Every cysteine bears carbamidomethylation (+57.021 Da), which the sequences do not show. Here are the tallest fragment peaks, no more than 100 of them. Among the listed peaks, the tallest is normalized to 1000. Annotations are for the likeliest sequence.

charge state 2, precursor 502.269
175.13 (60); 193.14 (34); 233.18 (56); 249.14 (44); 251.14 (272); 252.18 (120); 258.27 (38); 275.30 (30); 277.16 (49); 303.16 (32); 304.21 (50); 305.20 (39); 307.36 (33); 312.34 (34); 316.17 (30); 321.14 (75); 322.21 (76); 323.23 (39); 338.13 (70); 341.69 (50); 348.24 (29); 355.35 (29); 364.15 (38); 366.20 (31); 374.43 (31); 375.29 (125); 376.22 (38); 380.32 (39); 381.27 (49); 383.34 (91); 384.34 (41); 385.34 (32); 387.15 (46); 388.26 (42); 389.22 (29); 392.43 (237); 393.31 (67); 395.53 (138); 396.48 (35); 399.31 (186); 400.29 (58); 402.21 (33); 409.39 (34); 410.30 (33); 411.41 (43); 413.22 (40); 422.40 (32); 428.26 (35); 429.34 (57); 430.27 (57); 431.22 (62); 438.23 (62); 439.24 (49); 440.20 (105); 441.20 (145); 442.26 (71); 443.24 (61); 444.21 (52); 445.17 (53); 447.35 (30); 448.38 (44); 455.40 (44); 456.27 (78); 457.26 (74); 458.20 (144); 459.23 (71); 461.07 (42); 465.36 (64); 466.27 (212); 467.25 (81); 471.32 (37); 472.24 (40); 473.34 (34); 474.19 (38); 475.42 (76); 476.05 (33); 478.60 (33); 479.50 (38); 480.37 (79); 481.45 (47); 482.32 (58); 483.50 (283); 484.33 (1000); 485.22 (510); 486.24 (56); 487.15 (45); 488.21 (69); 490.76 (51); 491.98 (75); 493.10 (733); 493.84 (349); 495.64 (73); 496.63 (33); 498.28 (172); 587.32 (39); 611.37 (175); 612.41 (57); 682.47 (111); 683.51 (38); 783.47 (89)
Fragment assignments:
  175.13 y1 +R
  399.31 y3 +SH
  498.28 y4 +V
  611.37 y5 +I
  682.47 y6 +A
  783.47 y7 +T
  392.43 y7^2
  322.21 b3 +GYT
  381.27 y3-H2O
  383.34 y7-H2O^2
  304.21 b3-H2O
  375.29 b4-H2O
  587.32 b6-H2O
  193.14 a2
  493.10 prec-H2O^2
  376.22 b4-H2O iso1
  400.29 y3 iso1
  612.41 y5 iso1
  683.51 y6 iso1
Hits: {"GYTAIVSHR": "almost certain, 99%"}
PTMs: none
Formula: C44H70N14O13
Calculated monoisotopic mass: 1002.5247 Da
Share of listed intensity explained: 27%
Bond coverage: 6 of 8
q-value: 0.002
Precursor neutral mass: 1002.523 Da
Cleavage: one end was not made by the enzyme
Order not fixed by the main ion series: G1-Y2, S7-H8

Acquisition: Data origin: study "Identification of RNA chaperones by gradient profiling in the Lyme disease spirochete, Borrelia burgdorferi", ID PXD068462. Sample organism: Borreliella burgdorferi. Conditions of this sample: run type: fraction series; strain: B31-5A4; material: cell lysate; medium: BSK-II medium; extract: glycerol gradient 10-40% fraction; fraction: fraction 5. The proteins were cleaved with trypsin. Spectra from LTQ Orbitrap Velos, fragmentation method CID. Fragment m/z values are accurate only to about 0.5.